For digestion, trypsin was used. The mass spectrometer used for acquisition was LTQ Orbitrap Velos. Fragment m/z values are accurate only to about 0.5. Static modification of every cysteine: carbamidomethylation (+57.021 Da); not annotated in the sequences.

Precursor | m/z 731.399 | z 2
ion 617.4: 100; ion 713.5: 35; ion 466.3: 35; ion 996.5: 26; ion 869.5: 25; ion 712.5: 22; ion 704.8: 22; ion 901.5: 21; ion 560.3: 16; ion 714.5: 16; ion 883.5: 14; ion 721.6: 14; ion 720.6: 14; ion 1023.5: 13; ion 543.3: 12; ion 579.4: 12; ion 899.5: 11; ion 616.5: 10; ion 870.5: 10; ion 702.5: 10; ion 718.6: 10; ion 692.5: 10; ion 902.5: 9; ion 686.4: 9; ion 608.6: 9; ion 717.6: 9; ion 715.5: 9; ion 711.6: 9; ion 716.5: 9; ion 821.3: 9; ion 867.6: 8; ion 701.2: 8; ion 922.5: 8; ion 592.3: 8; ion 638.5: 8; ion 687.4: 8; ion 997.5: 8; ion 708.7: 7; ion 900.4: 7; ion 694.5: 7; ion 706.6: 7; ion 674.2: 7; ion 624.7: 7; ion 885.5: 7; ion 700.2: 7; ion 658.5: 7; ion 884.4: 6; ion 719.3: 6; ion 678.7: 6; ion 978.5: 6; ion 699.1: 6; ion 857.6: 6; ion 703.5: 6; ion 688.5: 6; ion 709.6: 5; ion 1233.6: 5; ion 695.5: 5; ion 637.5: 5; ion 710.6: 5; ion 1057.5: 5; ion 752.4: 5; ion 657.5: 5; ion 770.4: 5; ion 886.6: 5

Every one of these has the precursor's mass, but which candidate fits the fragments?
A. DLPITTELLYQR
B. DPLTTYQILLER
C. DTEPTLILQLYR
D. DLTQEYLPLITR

A. b and y ions matched to peaks: 12 for A, 1 for B, 6 for C and 4 for D.

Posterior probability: 99%
Peak annotations:
m/z 466.3: y3
m/z 579.4: y4
m/z 692.5: y5
m/z 922.5: y7
m/z 1023.5: y8
m/z 617.4: y10++
m/z 770.4: b7
m/z 883.5: b8
m/z 996.5: b9
m/z 752.4: b7-H2O
m/z 978.5: b9-H2O
m/z 884.4: b8 M+1
m/z 997.5: b9 M+1